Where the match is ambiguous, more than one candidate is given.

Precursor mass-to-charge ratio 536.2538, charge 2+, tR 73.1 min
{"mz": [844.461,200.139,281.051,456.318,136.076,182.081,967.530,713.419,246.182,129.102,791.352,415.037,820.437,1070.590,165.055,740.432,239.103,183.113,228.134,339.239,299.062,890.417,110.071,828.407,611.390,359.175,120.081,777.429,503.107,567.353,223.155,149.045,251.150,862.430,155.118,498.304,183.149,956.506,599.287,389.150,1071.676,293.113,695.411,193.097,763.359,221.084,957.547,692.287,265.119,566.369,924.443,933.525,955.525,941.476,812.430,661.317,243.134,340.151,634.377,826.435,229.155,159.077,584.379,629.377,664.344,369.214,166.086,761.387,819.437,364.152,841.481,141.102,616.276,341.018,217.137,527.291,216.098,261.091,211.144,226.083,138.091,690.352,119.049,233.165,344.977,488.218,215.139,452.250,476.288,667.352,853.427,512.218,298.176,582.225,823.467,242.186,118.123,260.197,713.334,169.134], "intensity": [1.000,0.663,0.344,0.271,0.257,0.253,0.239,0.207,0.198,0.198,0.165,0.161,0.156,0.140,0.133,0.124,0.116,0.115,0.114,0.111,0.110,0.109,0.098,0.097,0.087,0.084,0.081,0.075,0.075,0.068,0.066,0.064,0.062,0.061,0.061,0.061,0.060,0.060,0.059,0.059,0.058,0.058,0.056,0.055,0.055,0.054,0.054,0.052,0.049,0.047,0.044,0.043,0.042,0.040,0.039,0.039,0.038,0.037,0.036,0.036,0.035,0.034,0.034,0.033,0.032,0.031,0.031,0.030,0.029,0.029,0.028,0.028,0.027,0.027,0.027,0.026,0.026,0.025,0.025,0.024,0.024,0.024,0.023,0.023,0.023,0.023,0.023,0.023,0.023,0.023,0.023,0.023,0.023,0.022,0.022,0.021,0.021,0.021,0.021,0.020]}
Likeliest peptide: YEAPSLATGY
Confidence in the match: 0.90
Formula: C49H70N10O17 | Error: +0.9 ppm
Fragment assignments: imm(Y) (136.076) | y1 (182.081) | y2 (239.103) | b9 (890.417) | a9 (862.430) | b2 (293.113) | a2 (265.119) | b6 (661.317) | y3 (340.151) | y8-H2O (761.387) | b3 (364.152) | y7-H2O (690.352)
Probable co-eluting peptide: NLMEQPIKV (2+), giving b2 (228.134) | y2 (246.182) | b3 (359.175) | y4 (456.318) | b4 (488.218) | y5 (584.379) | b5 (616.276) | y6 (713.419) | y7 (844.461) | y8 (957.547)

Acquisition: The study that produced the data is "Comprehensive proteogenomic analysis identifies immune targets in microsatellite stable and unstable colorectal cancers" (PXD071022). The sample originates from Homo sapiens. Conditions of this sample: material: primary tumor tissue (rectum); clinical group: rectum adenocarcinoma; extract: HLA class I peptides (W6/32 immunoprecipitation). The peptides went into the measurement without being digested by a protease. The experiment used Orbitrap Ascend as its mass spectrometer.